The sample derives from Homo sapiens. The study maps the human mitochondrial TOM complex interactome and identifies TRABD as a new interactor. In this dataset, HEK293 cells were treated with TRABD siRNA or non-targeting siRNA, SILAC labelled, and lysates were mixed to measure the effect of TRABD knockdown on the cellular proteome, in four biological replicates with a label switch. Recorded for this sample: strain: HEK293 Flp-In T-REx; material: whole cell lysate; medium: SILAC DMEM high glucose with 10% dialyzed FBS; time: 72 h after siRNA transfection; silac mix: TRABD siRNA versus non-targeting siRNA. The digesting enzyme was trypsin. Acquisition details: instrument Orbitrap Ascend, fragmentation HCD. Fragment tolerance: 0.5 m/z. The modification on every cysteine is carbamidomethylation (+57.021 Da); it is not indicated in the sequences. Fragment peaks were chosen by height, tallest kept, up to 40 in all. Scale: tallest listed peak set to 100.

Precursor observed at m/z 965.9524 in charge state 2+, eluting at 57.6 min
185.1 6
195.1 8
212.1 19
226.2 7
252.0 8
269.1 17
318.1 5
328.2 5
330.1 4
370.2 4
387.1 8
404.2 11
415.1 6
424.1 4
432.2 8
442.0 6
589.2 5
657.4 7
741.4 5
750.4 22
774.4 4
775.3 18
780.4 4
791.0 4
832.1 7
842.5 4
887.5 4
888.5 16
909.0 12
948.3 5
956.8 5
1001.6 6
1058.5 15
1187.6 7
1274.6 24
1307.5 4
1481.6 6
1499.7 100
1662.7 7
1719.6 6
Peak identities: [(185.1, "y1"), (195.1, "b2-17"), (212.1, "b2"), (252.0, "b3-17"), (269.1, "b3"), (404.2, "a4"), (415.1, "b4-17"), (432.2, "b4"), (589.2, "y4"), (657.4, "b6"), (741.4, "y13-18^2"), (750.4, "y13^2"), (775.3, "y6"), (832.1, "y14^2"), (888.5, "y7"), (909.0, "y16^2"), (1001.6, "y8"), (1058.5, "y9"), (1187.6, "y10"), (1274.6, "y11"), (1481.6, "y13-18"), (1499.7, "y13"), (1662.7, "y14")]
Putative peptide: NPGYPQSEGLLGECMIR[Label:13C(6)15N(4)] (very high, 99%)
Modified residues: a heavy SILAC label on R17
Formula: C75[13C]6H129N19[15N]4O27S2
Mass error: -2.6 ppm
Cleavages seen: 12 of 16
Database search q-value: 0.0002
Precursor neutral mass: 1929.890 Da